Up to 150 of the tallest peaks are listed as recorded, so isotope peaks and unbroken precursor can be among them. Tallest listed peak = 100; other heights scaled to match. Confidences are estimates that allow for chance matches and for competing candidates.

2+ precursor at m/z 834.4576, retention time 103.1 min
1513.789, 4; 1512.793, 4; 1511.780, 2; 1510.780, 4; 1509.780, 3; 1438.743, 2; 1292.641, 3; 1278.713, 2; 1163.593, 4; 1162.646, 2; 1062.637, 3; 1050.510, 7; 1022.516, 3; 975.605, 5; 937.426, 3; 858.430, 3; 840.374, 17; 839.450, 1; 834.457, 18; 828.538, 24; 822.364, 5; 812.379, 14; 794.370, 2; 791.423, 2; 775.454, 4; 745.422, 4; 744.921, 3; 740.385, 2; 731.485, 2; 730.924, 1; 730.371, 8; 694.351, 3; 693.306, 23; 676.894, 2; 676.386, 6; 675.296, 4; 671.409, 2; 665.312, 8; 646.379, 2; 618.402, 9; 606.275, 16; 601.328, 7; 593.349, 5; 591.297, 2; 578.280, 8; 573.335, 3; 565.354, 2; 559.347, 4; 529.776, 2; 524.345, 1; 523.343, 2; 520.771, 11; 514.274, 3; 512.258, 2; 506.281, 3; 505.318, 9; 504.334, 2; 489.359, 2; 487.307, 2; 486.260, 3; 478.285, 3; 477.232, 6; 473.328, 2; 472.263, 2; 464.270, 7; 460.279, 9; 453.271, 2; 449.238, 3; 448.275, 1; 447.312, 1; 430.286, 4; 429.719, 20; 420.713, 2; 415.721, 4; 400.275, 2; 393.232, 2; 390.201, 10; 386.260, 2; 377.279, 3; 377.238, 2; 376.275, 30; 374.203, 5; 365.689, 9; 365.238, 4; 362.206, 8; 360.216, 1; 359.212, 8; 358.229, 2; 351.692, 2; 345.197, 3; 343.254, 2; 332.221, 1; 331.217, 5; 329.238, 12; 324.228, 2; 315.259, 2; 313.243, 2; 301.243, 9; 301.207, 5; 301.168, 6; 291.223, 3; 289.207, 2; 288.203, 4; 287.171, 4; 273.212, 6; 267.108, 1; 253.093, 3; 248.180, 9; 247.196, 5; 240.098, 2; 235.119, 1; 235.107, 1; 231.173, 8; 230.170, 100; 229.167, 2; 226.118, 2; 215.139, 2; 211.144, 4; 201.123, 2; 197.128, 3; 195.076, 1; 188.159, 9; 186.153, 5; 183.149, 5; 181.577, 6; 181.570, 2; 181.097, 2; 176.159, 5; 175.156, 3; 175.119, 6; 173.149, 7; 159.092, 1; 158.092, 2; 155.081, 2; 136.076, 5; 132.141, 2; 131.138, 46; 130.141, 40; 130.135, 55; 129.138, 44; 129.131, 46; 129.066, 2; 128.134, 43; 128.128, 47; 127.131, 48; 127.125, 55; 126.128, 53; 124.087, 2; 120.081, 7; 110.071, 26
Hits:
* (tmt)-C(cam)SESFPLLEK(tmt) | 99%
PTMs: a TMT 6/10/11-plex tag on the N-terminus, carbamidomethylation on C1 and a TMT 6/10/11-plex tag on K10
Calculated mass: 1666.9006 Da
Cleavages seen: 9 of 9
Source protein: Serine/threonine-protein kinase DCLK2 (Dclk2, Q6PGN3)
Location: 383-392
Taxon: Mus musculus
Explained peaks: 230.170 is intact tag; 130.135 is reporter; 127.125 is reporter; 126.128 is reporter; 127.131 is reporter; 128.128 is reporter; 131.138 is reporter; 129.131 is reporter; 129.138 is reporter; 128.134 is reporter; 130.141 is reporter; 376.275 is y1; 828.538 is y5; 693.306 is b4; 834.457 is prec(2+); 840.374 is b5; 606.275 is b3; 812.379 is a5; 390.201 is b1; 505.318 is y2; 618.402 is y3; 362.206 is a1; 665.312 is a4; 231.173 is intact tag M+1; 578.280 is a3; 120.081 is immonium F; 1050.510 is b7; 477.232 is b2; 822.364 is b5-18; 975.605 is y6; 1163.593 is b8; 675.296 is b4-18; 377.279 is y1 M+1; 937.426 is b6; 1022.516 is a7; 449.238 is a2; 1062.637 is y7; 1292.641 is b9; 487.307 is y2-18; 731.485 is y4; 1278.713 is y9; 132.141 is reporter M+1; 324.228 is internal PLL; 453.271 is internal PLLE

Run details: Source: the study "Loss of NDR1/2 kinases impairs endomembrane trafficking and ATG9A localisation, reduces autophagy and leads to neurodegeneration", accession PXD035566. The sample originates from Mus musculus. Experimental condition: strain: C57BL/6J background; material: hippocampus; time: postnatal day 20; extract: total proteome (phospho-enrichment flow-through), high-pH reversed-phase fraction; tmt mix: 5 control and 5 Ndr1/2 double knockout hippocampi; fraction: high-pH fraction 4. The digesting enzyme was trypsin. For these measurements the instrument was Orbitrap Eclipse and fragmentation was done by HCD.